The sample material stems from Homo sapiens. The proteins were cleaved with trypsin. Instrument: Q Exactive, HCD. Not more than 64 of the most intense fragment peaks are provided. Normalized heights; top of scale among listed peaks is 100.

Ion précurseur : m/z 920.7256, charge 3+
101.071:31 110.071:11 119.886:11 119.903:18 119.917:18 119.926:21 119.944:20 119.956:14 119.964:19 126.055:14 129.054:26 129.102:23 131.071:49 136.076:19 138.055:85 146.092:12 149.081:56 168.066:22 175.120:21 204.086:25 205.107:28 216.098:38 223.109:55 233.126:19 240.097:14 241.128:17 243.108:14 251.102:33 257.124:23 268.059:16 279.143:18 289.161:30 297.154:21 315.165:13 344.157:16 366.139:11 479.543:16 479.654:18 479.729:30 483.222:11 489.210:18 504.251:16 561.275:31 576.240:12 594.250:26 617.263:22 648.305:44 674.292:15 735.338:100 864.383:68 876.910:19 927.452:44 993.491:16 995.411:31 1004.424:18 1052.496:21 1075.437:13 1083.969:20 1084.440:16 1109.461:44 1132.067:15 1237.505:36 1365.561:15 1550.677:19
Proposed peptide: SYSQQPYNNQGQQQNMESSGSQGGR (0.99)
Modifications: none
Chemical formula: C109H166N38O45S
Theoretical neutral mass: 2759.1590 Da
Bond coverage: 14 of 24
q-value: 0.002
Source protein: TATA-binding protein-associated factor 2N (TAF15, Q92804)
Termini: one end was not made by the enzyme
Assigned peaks:
* 101.071 = immonium Q
* 136.076 = immonium Y
* 175.120 = y1
* 216.098 = SQ internal
* 223.109 = a2
* 243.108 = NQ internal
* 251.102 = b2
* 257.124 = QQ internal
* 289.161 = y3
* 344.157 = SQQ internal
* 489.210 = y10-H2O^2
* 504.251 = y5
* 561.275 = y6
* 576.240 = b5-H2O
* 594.250 = b5
* 617.263 = PYNNQ internal
* 648.305 = y7
* 674.292 = y13-H2O^2
* 735.338 = y8
* 864.383 = y9
* 995.411 = y10
* 1075.437 = y20-NH3^2
* 1083.969 = y20^2
* 1109.461 = y11
* 1237.505 = y12
* 1365.561 = y13
* 1550.677 = y15